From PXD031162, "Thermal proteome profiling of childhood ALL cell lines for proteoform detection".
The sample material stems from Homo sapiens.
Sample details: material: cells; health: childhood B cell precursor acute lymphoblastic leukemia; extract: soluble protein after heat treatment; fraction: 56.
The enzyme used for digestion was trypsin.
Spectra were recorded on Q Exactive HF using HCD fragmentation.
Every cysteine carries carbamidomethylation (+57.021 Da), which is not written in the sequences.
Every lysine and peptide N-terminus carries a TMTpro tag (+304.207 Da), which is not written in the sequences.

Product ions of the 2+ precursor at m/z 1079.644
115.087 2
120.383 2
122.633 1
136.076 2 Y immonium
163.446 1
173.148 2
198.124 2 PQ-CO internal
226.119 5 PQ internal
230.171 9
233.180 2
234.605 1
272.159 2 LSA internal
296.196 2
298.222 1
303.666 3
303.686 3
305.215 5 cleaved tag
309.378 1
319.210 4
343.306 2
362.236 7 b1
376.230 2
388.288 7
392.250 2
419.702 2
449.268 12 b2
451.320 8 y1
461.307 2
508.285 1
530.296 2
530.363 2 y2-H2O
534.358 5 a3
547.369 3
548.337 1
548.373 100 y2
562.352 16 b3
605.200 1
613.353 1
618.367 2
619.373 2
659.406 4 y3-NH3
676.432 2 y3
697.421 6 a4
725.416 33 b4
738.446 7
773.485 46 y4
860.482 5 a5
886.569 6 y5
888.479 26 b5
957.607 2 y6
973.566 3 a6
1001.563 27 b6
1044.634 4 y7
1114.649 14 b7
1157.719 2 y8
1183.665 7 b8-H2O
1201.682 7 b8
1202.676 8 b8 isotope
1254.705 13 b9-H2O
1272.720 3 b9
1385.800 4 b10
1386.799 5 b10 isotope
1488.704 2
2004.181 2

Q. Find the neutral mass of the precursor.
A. The expression (m/z − 1.00728) × 2 evaluates to 2157.273 Da.

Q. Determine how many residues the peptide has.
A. Its length is 14 residues.

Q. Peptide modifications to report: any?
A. None to report.

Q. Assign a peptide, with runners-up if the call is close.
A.
- GSLYYLLSALPQPK, 0.99

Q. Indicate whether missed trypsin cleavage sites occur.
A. No, none.

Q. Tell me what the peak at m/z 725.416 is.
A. Peak at m/z 725.416, assigned b4: the first 4 residues (GSLY), charge 1+.

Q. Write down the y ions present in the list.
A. y1, y2, y3, y4, y5, y6, y7 and y8.